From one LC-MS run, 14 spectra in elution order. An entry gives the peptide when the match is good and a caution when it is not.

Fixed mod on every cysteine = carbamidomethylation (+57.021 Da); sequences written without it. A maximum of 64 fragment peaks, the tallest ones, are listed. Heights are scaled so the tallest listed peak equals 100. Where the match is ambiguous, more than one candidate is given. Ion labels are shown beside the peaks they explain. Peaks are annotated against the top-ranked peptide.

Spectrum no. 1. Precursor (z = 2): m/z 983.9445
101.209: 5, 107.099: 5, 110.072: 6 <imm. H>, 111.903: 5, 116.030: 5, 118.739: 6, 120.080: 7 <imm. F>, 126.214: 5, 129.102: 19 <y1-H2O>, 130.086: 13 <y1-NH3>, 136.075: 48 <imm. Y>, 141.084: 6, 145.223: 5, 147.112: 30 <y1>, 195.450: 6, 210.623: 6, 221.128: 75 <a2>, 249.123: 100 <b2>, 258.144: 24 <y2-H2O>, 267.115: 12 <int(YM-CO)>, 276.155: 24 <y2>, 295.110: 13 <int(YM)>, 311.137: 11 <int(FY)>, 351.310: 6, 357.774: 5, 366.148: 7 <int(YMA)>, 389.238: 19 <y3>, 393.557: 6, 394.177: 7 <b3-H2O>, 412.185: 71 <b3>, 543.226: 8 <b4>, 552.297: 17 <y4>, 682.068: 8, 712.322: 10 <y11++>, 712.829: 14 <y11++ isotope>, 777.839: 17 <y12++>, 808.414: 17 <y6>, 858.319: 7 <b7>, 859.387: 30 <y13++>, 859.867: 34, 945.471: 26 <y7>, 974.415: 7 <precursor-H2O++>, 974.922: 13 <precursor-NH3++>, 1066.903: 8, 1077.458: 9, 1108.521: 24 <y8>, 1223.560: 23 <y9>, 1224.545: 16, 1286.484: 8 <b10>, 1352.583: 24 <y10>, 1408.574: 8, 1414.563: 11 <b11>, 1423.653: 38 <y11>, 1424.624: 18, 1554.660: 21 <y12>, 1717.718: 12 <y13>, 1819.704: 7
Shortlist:
- TFYMAEDYHQQYLEK selected as M+1 - very high
Theoretical neutral mass: 1964.8615 Da
Share of listed intensity explained: 82%
Organism: Marchantia polymorpha

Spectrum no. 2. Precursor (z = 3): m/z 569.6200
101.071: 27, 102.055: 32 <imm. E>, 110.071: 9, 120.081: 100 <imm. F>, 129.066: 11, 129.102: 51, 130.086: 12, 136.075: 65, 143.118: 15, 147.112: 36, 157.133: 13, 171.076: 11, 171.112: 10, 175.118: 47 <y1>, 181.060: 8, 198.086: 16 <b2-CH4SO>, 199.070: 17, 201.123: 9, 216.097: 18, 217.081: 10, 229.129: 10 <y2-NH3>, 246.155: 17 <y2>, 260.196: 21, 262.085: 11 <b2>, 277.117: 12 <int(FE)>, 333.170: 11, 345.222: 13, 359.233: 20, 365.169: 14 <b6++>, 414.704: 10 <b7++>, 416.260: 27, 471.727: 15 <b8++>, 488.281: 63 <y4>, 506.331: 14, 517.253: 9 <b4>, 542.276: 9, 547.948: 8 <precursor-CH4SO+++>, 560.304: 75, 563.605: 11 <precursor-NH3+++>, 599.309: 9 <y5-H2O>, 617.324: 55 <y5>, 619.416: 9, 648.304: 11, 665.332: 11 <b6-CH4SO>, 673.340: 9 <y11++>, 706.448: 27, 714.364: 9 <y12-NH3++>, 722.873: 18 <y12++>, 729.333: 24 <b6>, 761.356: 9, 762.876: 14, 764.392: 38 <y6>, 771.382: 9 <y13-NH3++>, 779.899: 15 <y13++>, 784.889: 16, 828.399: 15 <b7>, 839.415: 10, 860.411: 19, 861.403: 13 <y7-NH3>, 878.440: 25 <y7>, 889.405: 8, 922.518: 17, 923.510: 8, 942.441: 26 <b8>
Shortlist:
- M(ox)NVRPDVNFEELAR selected as M+1 - high
Theoretical neutral mass: 1704.8254 Da
Share of listed intensity explained: 50%
Organism: Marchantia polymorpha

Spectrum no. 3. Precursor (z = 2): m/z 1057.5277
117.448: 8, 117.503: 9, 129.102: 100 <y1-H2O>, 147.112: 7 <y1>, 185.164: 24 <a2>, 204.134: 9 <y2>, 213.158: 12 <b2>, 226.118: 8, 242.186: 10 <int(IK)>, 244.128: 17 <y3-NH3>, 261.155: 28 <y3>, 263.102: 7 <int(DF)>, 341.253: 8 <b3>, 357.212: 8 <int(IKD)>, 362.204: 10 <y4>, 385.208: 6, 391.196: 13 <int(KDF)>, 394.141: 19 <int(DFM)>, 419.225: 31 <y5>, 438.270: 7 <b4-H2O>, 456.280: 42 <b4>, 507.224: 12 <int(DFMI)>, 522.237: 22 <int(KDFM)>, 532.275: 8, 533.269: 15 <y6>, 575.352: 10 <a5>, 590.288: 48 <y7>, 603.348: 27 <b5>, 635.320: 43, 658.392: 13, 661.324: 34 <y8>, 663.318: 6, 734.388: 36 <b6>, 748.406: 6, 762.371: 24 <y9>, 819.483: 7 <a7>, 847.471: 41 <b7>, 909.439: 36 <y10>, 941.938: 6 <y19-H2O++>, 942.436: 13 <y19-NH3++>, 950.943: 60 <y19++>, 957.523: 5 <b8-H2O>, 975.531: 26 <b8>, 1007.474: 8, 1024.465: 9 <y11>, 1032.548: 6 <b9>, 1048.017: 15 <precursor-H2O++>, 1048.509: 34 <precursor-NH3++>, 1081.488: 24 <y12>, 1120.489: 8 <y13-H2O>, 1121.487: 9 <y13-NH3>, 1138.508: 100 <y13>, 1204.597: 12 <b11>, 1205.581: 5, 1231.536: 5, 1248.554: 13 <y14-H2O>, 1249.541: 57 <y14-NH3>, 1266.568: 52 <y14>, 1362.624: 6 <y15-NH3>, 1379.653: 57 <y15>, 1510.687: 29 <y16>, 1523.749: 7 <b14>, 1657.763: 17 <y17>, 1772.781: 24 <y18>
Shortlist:
- VIKDFMIQGGDFTAGNGTGGK selected as M+1 - very high
Theoretical neutral mass: 2112.0310 Da
Share of listed intensity explained: 91%

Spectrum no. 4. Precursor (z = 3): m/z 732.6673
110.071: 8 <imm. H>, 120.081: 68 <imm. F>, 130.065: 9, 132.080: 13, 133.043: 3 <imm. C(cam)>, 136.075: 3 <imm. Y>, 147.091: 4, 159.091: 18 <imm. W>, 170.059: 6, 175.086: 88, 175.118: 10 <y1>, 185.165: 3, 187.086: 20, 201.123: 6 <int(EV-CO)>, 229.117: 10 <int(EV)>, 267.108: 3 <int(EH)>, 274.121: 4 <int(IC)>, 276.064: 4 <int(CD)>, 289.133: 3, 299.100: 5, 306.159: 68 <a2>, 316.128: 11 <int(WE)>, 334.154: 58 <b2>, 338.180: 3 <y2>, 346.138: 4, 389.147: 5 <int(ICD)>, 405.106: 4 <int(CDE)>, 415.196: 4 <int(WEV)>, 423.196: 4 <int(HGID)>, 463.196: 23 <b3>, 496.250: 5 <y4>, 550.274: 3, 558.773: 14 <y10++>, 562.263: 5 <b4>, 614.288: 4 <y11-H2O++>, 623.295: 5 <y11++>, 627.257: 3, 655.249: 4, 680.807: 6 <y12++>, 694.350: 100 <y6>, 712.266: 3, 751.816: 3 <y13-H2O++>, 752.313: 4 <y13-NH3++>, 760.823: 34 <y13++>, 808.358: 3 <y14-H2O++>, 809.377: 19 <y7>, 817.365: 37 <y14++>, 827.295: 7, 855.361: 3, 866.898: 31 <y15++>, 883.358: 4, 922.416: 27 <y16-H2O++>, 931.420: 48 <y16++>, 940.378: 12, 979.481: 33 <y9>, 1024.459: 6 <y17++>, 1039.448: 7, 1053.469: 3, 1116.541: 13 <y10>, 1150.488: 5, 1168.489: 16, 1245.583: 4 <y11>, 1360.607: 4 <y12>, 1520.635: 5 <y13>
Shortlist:
- FWEVICDEHGIDPTGTYR selected as M+1 - very high
Theoretical neutral mass: 2193.9790 Da
Share of listed intensity explained: 76%
Organism: Marchantia polymorpha

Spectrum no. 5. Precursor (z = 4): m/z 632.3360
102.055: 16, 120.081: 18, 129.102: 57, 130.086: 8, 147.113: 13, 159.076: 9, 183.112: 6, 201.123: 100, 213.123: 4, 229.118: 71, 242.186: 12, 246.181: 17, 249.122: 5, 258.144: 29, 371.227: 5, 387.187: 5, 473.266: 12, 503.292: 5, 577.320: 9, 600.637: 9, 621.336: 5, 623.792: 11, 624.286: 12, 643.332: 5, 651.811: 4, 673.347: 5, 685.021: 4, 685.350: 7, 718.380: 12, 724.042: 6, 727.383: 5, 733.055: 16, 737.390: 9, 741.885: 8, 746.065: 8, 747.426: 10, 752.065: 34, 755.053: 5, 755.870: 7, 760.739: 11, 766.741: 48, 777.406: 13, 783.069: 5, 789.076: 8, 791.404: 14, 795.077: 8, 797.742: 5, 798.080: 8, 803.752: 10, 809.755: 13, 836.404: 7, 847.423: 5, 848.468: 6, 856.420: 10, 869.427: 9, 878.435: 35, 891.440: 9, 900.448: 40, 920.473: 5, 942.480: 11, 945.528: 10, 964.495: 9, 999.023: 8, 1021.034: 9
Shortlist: no reliable match

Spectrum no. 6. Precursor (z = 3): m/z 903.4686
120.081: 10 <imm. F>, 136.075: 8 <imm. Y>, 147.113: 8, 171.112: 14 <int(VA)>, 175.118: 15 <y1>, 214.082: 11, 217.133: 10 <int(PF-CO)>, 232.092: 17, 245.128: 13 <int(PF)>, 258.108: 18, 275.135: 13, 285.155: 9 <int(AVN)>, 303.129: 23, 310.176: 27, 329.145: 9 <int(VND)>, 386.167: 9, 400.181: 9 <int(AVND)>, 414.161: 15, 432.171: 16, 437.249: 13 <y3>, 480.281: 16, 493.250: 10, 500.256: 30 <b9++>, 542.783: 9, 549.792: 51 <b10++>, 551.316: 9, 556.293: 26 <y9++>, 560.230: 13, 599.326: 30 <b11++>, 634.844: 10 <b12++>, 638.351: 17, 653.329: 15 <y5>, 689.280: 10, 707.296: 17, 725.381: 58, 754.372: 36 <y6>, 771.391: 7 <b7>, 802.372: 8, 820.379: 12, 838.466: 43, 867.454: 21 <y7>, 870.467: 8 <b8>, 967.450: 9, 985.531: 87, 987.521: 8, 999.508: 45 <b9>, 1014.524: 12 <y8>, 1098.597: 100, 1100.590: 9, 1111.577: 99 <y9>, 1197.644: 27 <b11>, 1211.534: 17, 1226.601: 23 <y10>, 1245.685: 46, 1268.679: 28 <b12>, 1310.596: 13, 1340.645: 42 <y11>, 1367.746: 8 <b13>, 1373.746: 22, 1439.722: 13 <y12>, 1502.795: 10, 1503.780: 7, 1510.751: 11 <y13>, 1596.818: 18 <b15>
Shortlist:
- IALSRDDVEVVAVNDPFLTTDYVR selected as M+1 - very high
Theoretical neutral mass: 2706.3865 Da
Share of listed intensity explained: 49%
Organism: Marchantia polymorpha

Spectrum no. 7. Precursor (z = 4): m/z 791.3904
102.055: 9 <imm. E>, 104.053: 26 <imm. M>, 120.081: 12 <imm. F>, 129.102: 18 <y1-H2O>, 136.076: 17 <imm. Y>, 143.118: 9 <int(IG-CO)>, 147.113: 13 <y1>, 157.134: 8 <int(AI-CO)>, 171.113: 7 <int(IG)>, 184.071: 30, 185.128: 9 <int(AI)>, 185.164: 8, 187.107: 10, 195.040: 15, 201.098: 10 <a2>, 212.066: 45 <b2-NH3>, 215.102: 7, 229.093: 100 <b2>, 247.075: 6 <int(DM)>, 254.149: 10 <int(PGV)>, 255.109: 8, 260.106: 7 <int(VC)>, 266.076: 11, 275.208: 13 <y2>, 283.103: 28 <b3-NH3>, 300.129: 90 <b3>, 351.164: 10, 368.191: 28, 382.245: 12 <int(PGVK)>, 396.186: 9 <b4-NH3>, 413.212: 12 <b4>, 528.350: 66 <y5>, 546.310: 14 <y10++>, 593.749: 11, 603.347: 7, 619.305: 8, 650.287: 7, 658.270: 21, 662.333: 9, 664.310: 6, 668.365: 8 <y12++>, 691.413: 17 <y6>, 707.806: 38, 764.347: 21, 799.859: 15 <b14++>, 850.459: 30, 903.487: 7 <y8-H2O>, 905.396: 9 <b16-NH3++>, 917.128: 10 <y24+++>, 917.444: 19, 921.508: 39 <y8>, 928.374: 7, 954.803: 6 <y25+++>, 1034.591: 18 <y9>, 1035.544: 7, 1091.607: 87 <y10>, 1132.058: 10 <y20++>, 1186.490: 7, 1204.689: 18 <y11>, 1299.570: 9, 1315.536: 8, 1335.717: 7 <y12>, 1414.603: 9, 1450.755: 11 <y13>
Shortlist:
- NNAIVCNIGHFDNEIDMLGLETYPGVKK selected as M+1 - very high
Theoretical neutral mass: 3160.5322 Da
Share of listed intensity explained: 70%
Organism: Marchantia polymorpha

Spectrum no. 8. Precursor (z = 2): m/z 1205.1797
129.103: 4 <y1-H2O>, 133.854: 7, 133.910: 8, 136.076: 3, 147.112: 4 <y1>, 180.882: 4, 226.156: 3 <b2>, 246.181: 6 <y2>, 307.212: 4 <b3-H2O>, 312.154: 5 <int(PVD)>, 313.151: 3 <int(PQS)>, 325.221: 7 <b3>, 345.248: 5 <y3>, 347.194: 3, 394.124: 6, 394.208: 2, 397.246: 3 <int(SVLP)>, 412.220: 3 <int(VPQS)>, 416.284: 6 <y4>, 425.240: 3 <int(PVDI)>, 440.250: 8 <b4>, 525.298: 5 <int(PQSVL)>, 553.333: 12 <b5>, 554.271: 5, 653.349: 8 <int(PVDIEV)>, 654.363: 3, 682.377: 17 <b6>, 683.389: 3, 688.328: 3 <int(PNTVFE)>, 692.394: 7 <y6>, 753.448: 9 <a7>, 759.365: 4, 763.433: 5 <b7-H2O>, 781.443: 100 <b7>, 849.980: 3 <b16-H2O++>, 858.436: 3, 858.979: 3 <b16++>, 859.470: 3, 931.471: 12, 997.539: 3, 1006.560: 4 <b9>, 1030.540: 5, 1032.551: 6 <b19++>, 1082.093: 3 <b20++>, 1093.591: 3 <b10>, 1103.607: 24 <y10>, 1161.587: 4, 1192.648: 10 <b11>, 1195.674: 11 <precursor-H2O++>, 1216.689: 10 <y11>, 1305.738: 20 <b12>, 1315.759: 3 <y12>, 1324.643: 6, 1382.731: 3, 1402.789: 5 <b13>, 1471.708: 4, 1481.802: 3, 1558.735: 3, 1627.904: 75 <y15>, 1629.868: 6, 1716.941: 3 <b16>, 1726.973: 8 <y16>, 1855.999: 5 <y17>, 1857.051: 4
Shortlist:
- KPVDIEVPQSVLPNTVFEAVVK selected as M+1 - high
Theoretical neutral mass: 2407.3363 Da
Share of listed intensity explained: 80%
Organism: Marchantia polymorpha

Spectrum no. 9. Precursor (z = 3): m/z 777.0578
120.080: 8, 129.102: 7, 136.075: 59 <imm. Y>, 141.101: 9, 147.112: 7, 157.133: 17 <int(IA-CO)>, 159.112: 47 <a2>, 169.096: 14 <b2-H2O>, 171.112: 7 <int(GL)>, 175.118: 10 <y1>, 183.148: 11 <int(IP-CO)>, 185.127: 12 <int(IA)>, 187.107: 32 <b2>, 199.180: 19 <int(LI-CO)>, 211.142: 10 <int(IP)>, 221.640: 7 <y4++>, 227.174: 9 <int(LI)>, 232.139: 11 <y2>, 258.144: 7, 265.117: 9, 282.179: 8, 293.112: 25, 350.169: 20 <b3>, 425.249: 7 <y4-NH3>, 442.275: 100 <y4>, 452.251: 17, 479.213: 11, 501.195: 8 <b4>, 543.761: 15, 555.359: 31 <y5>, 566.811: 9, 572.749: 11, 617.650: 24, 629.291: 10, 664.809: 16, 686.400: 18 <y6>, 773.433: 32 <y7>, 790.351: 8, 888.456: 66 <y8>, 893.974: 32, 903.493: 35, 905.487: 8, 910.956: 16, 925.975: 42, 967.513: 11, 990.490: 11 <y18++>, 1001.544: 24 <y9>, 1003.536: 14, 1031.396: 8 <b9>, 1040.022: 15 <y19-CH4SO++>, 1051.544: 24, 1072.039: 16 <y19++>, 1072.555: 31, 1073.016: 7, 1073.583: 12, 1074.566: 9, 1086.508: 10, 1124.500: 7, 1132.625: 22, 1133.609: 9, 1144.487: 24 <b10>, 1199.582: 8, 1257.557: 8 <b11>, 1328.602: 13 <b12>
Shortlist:
- SVYEPM(ox)QTGLIAIDSMIPIGR and a sodium ion in place of a proton (+21.982 Da), position not fixed by the fragments - high
Organism: Marchantia polymorpha

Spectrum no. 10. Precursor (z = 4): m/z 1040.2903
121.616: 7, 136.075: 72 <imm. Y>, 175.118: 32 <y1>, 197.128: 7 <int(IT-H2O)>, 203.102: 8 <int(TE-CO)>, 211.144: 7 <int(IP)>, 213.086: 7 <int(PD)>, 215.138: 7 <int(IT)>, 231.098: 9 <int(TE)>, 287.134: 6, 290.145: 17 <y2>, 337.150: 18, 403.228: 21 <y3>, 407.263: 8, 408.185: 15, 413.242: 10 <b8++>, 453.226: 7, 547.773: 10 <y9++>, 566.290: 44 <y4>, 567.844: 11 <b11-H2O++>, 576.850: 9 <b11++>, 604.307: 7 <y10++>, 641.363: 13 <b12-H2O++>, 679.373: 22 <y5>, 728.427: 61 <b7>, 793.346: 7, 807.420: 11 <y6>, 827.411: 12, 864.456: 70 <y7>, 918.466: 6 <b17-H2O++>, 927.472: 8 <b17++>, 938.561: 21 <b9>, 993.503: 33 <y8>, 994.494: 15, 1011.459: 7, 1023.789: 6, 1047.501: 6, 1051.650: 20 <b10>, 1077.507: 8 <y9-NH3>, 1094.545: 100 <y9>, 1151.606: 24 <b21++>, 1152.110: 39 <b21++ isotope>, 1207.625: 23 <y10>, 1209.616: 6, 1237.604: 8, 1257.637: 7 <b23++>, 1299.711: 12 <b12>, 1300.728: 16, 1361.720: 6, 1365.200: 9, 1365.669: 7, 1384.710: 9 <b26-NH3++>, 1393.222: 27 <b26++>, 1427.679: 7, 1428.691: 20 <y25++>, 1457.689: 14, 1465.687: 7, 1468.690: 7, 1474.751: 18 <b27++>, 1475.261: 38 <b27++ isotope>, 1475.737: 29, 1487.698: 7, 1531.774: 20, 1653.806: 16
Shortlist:
- KGSITQIPILTM(ox)PNDDITHPIPDLTGYITEGQIYIDR selected as M+3 - very high
Theoretical neutral mass: 4154.1246 Da
Share of listed intensity explained: 76%

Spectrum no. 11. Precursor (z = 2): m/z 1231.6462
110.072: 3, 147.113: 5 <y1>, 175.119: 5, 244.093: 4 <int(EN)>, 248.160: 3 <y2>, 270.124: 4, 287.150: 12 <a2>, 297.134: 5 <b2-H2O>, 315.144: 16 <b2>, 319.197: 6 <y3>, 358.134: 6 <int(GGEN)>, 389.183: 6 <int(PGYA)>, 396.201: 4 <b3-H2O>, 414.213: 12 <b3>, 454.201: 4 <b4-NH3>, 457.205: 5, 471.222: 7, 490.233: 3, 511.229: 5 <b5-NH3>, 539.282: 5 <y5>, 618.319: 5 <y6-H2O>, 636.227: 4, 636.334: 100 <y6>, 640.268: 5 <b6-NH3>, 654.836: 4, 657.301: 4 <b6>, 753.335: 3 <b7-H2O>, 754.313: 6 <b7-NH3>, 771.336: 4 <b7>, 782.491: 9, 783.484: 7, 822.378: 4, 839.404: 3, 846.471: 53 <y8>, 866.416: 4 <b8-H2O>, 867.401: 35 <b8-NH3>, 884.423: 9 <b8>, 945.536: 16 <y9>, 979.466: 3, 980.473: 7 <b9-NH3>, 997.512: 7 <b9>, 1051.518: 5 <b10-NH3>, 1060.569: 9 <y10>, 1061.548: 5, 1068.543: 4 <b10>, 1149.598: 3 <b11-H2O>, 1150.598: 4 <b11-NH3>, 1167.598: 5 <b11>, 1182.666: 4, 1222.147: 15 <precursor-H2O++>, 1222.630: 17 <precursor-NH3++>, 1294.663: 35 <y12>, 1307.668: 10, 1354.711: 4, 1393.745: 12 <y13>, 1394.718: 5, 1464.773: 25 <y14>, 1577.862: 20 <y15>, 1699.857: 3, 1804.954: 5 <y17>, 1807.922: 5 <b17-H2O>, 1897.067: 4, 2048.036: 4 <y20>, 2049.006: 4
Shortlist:
- QWVGGENIIAVAYDVPIPGYATK selected as M+1 - very high
Theoretical neutral mass: 2460.2689 Da
Share of listed intensity explained: 84%
Organism: Marchantia polymorpha

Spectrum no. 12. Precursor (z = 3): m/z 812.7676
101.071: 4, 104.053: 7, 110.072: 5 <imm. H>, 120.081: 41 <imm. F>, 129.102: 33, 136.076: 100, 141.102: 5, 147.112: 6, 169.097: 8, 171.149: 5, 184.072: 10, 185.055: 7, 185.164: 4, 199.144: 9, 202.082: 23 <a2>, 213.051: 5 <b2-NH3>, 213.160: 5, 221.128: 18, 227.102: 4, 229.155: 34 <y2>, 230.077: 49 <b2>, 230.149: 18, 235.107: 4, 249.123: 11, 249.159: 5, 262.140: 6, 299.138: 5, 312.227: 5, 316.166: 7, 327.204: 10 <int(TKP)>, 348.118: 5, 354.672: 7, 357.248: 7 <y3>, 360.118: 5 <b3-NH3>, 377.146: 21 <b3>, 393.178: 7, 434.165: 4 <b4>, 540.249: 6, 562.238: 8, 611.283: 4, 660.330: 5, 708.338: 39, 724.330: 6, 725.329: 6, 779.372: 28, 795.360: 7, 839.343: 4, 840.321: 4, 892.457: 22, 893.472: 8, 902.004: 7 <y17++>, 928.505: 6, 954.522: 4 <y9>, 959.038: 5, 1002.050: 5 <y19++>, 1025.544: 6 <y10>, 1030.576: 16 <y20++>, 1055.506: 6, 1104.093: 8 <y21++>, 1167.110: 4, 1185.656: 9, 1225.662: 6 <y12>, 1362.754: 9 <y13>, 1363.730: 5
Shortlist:
- NDFGSIDILVHSLANGPEVTKPL - high
Theoretical neutral mass: 2435.2696 Da
Precursor error: +4.6 ppm
Share of listed intensity explained: 35%

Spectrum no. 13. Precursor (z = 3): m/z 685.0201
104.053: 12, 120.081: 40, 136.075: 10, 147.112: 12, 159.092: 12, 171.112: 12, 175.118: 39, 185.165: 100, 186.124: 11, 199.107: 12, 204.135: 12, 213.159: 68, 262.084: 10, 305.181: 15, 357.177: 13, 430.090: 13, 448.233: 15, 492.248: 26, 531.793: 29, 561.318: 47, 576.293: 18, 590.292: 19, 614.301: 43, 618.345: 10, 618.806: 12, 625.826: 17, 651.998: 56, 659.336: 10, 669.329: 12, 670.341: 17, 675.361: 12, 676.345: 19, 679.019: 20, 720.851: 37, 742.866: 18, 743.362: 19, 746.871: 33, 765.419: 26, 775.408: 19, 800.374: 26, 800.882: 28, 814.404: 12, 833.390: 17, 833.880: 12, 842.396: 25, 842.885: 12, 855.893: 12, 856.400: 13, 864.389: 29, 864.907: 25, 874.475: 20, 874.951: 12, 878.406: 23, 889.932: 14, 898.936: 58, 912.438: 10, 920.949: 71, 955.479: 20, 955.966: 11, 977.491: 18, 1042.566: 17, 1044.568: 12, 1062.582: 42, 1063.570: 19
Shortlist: unassigned

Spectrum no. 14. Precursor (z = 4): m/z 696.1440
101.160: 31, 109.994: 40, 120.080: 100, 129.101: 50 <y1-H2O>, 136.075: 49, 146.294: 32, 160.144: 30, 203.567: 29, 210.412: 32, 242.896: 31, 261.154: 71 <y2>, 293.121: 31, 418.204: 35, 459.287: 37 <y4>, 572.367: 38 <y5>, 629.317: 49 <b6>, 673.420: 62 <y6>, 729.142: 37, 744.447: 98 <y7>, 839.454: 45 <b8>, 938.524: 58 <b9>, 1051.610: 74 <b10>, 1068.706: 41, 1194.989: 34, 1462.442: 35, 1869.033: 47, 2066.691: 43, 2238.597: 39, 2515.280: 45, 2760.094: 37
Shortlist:
- TTQLNAPLVIIAEDVSGEALATLVVNK selected as M+2 - high
Theoretical neutral mass: 2778.5379 Da
Share of listed intensity explained: 42%
Organism: Marchantia polymorpha

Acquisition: Derived from Marchantia polymorpha. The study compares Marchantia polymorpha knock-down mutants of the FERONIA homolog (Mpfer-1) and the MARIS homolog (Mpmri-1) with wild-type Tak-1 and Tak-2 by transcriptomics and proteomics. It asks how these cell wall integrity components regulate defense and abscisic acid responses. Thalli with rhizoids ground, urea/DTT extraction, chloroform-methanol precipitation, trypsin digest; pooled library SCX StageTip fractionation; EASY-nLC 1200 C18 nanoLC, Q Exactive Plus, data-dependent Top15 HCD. Sample details: run type: fraction series; material: thallus with rhizoids; pooled conditions: Tak-1, Tak-2, Mpfer-1, Mpmri-1; extract: strong cation exchange fractionation; fraction: SCX fraction 8. The peptides come from proteins digested with trypsin. Fragmentation: HCD; instrument: Q Exactive Plus.